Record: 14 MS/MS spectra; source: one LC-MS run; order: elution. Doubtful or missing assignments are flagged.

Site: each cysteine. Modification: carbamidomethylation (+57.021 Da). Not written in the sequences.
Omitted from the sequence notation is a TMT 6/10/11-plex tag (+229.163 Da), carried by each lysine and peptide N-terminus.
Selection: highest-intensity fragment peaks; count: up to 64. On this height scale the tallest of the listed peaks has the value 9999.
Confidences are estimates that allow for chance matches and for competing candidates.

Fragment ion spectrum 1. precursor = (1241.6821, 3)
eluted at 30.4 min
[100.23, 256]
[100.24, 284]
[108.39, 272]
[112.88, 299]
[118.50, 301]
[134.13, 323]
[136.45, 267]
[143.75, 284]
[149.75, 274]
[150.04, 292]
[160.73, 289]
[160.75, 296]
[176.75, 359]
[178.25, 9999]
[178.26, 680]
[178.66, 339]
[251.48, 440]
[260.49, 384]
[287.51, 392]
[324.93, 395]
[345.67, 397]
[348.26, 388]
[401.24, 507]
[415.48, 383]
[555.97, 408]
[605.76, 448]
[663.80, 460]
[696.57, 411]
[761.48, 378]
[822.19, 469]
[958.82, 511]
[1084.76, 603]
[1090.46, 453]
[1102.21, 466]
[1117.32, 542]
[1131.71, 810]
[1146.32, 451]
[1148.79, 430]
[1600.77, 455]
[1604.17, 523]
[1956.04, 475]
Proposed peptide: none found
Precursor neutral mass: 3722.024 Da

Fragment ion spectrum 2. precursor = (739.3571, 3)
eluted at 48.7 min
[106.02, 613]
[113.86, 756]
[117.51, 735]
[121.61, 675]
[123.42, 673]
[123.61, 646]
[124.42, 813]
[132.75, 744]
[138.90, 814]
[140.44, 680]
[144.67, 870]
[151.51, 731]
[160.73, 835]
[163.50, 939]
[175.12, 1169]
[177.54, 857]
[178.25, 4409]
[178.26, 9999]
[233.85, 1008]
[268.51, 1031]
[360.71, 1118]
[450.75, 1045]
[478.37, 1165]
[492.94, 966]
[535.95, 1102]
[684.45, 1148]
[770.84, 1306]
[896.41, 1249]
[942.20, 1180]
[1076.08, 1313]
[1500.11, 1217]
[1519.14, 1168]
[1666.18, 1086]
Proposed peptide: no confident match
Precursor neutral mass: 2215.049 Da

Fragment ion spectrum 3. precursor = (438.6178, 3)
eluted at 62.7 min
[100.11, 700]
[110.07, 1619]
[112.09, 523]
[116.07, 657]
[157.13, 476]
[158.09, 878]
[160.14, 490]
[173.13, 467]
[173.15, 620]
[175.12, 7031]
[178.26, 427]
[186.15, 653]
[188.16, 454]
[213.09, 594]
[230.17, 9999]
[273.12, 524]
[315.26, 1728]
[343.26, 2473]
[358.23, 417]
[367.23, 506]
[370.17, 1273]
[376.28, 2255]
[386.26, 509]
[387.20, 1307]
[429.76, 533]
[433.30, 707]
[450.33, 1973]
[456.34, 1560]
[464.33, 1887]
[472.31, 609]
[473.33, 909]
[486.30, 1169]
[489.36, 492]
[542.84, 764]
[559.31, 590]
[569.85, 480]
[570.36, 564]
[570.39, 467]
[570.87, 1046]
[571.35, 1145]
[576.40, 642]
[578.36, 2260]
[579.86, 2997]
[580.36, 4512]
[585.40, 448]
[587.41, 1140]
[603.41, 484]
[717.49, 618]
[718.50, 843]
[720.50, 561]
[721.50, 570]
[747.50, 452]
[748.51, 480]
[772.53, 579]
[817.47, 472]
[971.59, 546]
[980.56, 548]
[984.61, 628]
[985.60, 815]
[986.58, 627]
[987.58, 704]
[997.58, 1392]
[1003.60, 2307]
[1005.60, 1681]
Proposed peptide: IINKPDR
P(correct): 0.70
Precursor neutral mass: 1312.832 Da
Labelled peaks: 112.09 imm R-NH3, 158.09 y1-NH3, 175.12 y1, 230.17 tag ion, 273.12 y2-NH3, 315.26 a1, 343.26 b1, 370.17 y3-NH3, 387.20 y3, 429.76 y5++, 456.34 b2, 464.33 b4++, 486.30 y6++, 570.36 b6++, 570.39 b3, 585.40 int(INK), 971.59 y6

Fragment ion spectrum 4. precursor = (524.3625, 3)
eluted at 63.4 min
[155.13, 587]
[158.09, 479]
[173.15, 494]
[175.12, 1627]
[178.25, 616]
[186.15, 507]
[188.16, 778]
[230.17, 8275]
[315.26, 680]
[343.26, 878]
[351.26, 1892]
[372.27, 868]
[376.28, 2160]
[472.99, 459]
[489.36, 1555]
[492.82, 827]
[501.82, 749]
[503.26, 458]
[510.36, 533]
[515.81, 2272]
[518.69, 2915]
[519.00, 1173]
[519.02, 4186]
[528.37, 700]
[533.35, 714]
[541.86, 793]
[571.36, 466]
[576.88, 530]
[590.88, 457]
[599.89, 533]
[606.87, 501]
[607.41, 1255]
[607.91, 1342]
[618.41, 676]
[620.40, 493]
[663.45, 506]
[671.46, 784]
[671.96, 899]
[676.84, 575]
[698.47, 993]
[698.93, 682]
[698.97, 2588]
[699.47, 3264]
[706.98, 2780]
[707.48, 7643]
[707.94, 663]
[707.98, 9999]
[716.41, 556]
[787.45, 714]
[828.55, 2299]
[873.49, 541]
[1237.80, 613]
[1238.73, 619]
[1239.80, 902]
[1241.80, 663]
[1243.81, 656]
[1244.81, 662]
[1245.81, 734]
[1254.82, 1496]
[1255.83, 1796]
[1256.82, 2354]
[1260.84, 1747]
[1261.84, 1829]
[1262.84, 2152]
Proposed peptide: KRPLELK
P(correct): 0.80
Precursor neutral mass: 1570.066 Da
Labelled peaks: 230.17 tag ion, 372.27 b2++, 376.28 y1, 489.36 y2, 492.82 y6++, 518.69 precursor-NH3+++, 519.02 precursor-NH3+++ M+1, 533.35 b5-NH3++, 541.86 b5++, 618.41 y3, 828.55 y5

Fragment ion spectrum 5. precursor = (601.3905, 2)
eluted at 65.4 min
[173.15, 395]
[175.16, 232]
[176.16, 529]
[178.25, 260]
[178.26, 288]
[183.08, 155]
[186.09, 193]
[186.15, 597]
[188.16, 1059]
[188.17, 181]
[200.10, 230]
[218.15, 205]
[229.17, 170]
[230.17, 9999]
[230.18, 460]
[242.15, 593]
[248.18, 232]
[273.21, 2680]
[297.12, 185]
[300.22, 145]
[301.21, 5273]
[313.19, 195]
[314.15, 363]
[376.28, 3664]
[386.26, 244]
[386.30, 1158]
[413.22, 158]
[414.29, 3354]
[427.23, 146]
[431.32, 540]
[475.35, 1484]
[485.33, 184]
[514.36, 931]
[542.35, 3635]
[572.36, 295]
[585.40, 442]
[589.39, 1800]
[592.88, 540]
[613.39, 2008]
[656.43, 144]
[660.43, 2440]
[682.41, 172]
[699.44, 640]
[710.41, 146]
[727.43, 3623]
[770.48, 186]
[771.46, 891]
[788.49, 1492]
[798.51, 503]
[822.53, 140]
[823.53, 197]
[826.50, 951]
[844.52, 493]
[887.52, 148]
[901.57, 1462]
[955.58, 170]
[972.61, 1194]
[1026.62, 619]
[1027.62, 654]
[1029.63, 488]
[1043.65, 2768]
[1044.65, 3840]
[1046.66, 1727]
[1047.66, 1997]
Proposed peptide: ALQANVK
P(correct): 0.95
Precursor error: +5.7 ppm; Explained intensity: 71%; Precursor neutral mass: 1200.766 Da
Labelled peaks: 186.09 int(AN), 200.10 int(QA), 230.17 tag ion, 242.15 int(LQ), 273.21 a1, 301.21 b1, 313.19 int(LQA), 314.15 int(QAN), 376.28 y1, 386.30 a2, 413.22 int(QANV), 414.29 b2, 427.23 int(LQAN), 475.35 y2, 514.36 a3, 542.35 b3, 572.36 y3-NH3, 585.40 a4, 589.39 y3, 592.88 precursor-NH3++, 613.39 b4, 660.43 y4, 699.44 a5, 710.41 b5-NH3, 727.43 b5, 771.46 y5-NH3, 788.49 y5, 798.51 a6, 826.50 b6, 901.57 y6

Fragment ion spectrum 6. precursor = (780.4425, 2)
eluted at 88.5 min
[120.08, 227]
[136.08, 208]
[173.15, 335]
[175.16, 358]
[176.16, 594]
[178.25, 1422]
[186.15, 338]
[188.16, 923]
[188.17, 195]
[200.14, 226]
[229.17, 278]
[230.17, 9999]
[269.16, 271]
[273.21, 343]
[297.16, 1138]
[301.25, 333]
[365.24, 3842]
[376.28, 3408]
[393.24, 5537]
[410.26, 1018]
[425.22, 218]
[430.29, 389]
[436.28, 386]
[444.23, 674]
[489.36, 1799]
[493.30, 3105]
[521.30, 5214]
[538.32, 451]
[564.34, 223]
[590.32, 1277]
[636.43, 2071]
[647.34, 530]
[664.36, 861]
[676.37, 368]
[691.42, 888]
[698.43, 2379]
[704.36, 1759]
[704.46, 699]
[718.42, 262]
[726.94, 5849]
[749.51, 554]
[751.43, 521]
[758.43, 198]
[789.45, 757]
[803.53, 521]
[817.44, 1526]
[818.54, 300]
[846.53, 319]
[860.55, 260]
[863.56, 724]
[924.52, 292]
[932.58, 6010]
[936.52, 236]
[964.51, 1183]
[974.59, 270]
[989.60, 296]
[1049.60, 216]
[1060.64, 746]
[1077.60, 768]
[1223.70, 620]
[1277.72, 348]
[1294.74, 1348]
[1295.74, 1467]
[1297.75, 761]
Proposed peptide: no reliable match
Precursor neutral mass: 1558.870 Da

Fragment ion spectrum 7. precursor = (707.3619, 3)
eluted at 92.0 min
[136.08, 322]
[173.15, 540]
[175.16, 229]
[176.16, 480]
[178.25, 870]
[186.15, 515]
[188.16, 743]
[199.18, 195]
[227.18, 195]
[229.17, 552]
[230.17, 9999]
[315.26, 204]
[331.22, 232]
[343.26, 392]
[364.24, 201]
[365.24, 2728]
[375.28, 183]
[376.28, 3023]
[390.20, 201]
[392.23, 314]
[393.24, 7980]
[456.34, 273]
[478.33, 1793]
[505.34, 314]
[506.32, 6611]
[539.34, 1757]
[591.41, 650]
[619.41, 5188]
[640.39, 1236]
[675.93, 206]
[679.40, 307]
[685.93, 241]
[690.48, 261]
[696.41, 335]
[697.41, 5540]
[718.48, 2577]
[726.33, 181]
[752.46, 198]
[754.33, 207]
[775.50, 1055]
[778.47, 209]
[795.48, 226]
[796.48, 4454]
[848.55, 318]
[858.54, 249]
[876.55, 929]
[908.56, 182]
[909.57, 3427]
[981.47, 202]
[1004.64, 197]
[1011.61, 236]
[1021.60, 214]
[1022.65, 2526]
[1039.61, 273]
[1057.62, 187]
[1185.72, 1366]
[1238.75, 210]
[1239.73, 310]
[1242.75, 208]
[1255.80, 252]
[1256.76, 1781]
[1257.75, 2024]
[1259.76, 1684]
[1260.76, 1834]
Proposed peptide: unidentified
Precursor neutral mass: 2119.064 Da
Part of the spectrum fits: YIIVGTYK/2 at m/z 707.94, with 376.28 y1, 506.32 b2, 539.34 y2, 619.41 b3, 640.39 y3, 697.41 y4, 775.50 b5, 796.48 y5, 876.55 b6, 909.57 y6, 1022.65 y7, 1039.61 b7

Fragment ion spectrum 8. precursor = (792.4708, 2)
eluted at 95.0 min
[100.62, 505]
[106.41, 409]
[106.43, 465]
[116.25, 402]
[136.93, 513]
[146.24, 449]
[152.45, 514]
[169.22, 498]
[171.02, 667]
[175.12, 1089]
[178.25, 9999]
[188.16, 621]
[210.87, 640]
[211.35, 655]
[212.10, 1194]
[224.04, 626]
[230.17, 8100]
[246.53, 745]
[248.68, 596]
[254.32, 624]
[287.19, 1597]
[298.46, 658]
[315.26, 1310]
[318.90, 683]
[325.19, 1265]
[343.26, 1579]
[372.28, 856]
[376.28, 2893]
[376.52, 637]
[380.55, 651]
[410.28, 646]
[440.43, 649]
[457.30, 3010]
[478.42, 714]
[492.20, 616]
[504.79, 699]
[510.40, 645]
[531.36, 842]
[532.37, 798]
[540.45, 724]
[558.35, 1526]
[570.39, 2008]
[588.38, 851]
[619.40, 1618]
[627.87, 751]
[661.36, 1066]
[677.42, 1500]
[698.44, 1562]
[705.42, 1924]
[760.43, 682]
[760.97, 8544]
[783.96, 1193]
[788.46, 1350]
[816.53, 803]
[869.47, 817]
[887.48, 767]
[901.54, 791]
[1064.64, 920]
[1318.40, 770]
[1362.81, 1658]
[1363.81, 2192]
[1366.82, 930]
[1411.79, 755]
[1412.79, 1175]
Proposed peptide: LNTFM(+15.99)ISGVK
P(correct): 0.90
Precursor error: +7.1 ppm; Explained intensity: 32%; Precursor neutral mass: 1582.927 Da
Labelled peaks: 230.17 tag ion, 315.26 a1, 343.26 b1, 376.28 y1, 457.30 b2, 532.37 y3, 558.35 b3, 619.40 y4, 677.42 a4, 705.42 b4, 783.96 precursor-NH3++, 788.46 b5-CH4SO, 901.54 b6-CH4SO

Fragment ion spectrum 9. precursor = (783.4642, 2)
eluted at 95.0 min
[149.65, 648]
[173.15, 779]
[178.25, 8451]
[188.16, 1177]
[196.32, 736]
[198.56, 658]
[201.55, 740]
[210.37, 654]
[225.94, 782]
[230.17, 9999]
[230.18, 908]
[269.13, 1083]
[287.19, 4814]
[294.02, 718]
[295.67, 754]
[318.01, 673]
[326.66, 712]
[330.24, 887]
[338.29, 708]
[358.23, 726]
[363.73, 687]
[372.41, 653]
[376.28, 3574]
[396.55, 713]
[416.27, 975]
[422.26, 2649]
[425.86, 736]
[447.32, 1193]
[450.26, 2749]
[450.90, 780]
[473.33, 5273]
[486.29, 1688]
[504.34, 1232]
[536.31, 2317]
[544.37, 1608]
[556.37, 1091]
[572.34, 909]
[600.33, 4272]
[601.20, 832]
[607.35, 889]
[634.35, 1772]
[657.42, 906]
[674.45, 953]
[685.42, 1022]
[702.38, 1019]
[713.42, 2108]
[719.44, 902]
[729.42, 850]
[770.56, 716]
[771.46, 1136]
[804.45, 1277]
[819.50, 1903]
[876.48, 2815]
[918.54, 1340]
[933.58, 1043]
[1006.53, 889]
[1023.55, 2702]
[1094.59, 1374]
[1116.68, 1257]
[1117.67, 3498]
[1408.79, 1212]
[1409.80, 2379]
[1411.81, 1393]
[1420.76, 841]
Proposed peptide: GYPSIGLICK
P(correct): 0.90
Precursor error: +5.5 ppm; Explained intensity: 31%; Precursor neutral mass: 1564.914 Da
Labelled peaks: 230.17 tag ion, 287.19 b1, 376.28 y1, 422.26 a2, 450.26 b2, 536.31 y2, 634.35 b4, 729.42 b5-H2O, 804.45 b6, 819.50 y5, 1116.68 y8

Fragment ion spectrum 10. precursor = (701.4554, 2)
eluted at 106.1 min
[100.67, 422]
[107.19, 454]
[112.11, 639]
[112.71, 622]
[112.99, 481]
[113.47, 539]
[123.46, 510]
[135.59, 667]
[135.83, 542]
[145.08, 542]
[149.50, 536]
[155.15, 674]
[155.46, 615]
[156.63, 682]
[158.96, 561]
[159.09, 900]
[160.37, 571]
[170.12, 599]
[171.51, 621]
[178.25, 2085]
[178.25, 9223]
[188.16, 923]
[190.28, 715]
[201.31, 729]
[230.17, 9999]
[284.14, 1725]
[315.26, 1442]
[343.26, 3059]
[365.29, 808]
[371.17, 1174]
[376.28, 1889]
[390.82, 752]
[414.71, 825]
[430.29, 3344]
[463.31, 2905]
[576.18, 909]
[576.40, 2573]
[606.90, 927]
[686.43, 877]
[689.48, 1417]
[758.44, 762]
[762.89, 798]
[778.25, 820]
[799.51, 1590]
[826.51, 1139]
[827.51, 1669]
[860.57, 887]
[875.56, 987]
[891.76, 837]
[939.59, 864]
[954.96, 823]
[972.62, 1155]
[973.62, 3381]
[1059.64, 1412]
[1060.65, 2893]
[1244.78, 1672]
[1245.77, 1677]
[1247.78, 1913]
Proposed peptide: LSPWLISK
P(correct): 0.95
Precursor error: +11.8 ppm; Explained intensity: 40%; Precursor neutral mass: 1400.896 Da
Labelled peaks: 159.09 imm W, 230.17 tag ion, 315.26 a1, 343.26 b1, 371.17 int(SPW), 376.28 y1, 430.29 b2, 463.31 y2, 576.40 y3, 689.48 y4, 826.51 b5, 875.56 y5, 939.59 b6, 972.62 y6, 1059.64 y7

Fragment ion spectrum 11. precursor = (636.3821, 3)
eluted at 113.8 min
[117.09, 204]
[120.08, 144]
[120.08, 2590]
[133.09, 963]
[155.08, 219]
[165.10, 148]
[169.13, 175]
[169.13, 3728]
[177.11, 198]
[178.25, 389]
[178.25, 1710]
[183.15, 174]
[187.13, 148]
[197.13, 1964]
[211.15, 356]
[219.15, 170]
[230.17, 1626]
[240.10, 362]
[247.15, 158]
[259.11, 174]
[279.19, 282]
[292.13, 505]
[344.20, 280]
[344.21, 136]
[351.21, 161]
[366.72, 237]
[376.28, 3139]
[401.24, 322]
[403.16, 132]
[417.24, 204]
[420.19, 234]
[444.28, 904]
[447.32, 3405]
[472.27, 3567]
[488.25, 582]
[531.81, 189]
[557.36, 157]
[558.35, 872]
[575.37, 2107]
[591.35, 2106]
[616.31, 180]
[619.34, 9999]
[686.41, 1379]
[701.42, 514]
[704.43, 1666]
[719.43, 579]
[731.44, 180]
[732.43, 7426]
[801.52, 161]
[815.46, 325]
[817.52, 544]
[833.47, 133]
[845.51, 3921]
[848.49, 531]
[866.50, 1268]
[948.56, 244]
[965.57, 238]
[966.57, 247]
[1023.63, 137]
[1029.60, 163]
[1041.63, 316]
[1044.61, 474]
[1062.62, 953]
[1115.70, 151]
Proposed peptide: unidentified
Precursor neutral mass: 1906.124 Da

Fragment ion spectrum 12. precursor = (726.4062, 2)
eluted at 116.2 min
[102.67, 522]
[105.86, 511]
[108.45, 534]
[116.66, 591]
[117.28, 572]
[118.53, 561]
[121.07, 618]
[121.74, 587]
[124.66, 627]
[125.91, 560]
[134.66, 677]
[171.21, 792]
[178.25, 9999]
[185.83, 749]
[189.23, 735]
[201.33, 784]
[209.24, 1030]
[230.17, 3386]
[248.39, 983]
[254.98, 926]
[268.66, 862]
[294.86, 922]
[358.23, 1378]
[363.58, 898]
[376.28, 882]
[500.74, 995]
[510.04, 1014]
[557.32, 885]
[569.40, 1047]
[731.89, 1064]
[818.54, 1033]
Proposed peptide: none found
Precursor neutral mass: 1450.798 Da

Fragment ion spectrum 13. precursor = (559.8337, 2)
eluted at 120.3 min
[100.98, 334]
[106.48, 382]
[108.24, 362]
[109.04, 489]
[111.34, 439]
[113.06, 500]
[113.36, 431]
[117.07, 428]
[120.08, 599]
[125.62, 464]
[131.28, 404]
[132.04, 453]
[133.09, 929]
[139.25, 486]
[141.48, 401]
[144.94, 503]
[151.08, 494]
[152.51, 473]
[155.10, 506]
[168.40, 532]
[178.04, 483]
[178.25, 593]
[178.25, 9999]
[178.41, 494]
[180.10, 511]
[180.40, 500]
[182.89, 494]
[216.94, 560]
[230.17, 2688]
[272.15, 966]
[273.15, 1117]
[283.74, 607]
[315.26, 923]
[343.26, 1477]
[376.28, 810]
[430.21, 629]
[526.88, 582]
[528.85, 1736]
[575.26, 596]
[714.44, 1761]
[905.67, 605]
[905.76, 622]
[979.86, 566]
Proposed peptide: no confident match
Precursor neutral mass: 1117.653 Da

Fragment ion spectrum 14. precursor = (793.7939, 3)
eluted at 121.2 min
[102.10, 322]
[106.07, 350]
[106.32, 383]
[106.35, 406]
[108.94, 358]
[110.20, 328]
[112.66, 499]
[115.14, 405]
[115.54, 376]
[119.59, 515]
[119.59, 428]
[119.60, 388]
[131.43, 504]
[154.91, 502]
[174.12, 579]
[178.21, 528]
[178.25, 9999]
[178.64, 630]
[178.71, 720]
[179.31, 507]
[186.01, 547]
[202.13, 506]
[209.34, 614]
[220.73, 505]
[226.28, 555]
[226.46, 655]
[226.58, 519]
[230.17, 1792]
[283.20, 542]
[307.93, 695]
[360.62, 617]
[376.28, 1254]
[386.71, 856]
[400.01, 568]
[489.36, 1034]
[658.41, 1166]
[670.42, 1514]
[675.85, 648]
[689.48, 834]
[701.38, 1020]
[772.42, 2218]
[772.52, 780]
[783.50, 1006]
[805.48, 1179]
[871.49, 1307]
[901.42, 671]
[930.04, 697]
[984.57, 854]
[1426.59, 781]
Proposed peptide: AASQNAVLNANFLM(+15.99)SILK
P(correct): 0.90
Precursor error: +8.5 ppm; Explained intensity: 25%; Precursor neutral mass: 2378.360 Da
Labelled peaks: 230.17 tag ion, 376.28 y1, 489.36 y2, 689.48 y4, 701.38 b5, 772.42 b6, 772.52 y5-CH4SO, 871.49 b7, 984.57 b8

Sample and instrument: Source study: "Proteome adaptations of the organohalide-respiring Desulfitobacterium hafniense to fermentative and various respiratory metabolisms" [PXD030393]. Taxonomy: Desulfitobacterium hafniense DCB-2. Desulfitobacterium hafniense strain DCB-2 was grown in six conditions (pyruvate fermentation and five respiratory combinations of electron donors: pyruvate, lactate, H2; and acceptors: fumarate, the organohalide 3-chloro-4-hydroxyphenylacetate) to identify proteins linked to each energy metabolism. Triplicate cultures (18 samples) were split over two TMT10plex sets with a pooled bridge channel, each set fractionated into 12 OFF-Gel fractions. Experimental condition: strain: DCB-2; material: cells; extract: OFF-Gel peptide fraction; fraction: 12. Peptides were generated by digestion with trypsin. Fragment spectra were generated by HCD and measured on Orbitrap Fusion Lumos.